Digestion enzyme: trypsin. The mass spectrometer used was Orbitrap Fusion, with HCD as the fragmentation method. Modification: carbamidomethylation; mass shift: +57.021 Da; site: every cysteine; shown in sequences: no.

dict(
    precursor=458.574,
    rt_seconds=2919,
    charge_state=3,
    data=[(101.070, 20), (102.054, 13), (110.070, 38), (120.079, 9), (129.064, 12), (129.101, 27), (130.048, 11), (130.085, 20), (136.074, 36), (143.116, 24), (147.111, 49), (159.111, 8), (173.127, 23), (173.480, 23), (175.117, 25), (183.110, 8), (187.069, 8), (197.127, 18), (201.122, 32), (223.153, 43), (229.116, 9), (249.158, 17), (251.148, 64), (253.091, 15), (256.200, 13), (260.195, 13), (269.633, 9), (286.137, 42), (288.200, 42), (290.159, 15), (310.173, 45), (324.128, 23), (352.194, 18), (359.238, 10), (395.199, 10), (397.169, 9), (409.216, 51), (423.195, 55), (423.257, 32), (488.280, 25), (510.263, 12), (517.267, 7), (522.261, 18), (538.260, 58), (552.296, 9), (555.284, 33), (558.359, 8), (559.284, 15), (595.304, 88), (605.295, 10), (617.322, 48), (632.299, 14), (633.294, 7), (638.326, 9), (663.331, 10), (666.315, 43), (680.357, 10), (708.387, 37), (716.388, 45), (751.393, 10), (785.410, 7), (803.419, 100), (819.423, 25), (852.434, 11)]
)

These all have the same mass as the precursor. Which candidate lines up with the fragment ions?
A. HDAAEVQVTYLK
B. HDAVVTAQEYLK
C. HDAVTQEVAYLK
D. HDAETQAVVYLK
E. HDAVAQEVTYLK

B
b and y ions matched: 5 for A, 11 for B, 6 for C, 5 for D and 6 for E.

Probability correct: 0.99
Fragment matches:
| m/z | ion |
|---|---|
| 101.070 | imm(Q) |
| 102.054 | imm(E) |
| 110.070 | imm(H) |
| 129.101 | y(1)-H2O |
| 130.085 | y(1)-NH3 |
| 136.074 | imm(Y) |
| 147.111 | y(1) |
| 253.091 | b(2) |
| 260.195 | y(2) |
| 286.137 | internal DAV |
| 324.128 | b(3) |
| 395.199 | a(4) |
| 423.195 | b(4) |
| 423.257 | y(3) |
| 522.261 | b(5) |
| 552.296 | y(4) |
| 605.295 | b(6)-H2O |
| 663.331 | y(5)-NH3 |
| 680.357 | y(5) |
| 751.393 | y(6) |
| 852.434 | y(7) |